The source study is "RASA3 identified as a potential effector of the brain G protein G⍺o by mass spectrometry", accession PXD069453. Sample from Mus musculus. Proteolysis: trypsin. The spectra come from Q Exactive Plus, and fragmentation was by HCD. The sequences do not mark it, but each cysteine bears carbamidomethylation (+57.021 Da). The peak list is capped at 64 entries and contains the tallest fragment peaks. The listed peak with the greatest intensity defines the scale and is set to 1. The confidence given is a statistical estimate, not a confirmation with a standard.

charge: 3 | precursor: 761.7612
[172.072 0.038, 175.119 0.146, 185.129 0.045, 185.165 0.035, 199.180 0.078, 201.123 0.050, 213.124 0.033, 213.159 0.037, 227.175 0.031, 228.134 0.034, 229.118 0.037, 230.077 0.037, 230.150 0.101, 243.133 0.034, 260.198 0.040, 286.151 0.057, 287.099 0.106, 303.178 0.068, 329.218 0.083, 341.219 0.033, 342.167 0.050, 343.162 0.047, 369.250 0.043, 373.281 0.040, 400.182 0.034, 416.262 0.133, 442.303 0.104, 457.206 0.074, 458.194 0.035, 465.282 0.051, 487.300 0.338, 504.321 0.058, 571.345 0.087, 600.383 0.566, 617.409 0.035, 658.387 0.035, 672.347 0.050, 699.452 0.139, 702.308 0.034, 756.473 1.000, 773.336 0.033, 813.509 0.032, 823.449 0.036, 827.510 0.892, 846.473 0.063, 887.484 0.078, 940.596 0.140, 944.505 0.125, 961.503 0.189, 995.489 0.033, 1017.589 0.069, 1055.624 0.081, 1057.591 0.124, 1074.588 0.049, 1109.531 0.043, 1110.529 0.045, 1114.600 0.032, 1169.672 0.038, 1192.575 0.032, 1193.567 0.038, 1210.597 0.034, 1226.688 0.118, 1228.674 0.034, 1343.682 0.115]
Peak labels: internal GN at 172.072 | y(1) at 175.119 | internal LA at 185.129 | internal VI-CO at 185.165 | internal DL-CO at 201.123 | b(2)-NH3 at 213.124 | internal VI at 213.159 | internal GLG at 228.134 | internal DL at 229.118 | internal ND at 230.077 | b(2) at 230.150 | internal IE at 243.133 | y(2)-NH3 at 286.151 | internal GND at 287.099 | y(2) at 303.178 | b(3) at 329.218 | internal LAGV at 341.219 | internal NDL at 343.162 | internal LGND at 400.182 | y(3) at 416.262 | b(4) at 442.303 | y(4) at 487.300 | b(5) at 571.345 | y(5) at 600.383 | b(13)++ at 672.347 | y(6) at 699.452 | y(7) at 756.473 | y(8) at 827.510 | b(8) at 887.484 | y(9) at 940.596 | b(9) at 944.505 | y(10) at 1055.624 | b(10) at 1057.591 | y(11) at 1169.672 | y(12) at 1226.688 | b(13) at 1343.682
Best hit: TKVIESTQGLGNDLAGVLALQR
Probability correct: 99%
Modifications: none; Molecular formula: C98H171N29O33; Calculated mass: 2282.2594 Da; Error: +1.0 ppm; Explained intensity: 79%; Protein match: Spectrin beta chain (Sptbn2, Q68FG2); Measured neutral mass: 2282.262 Da; Order taken from the database: T1-K2, S6-Q8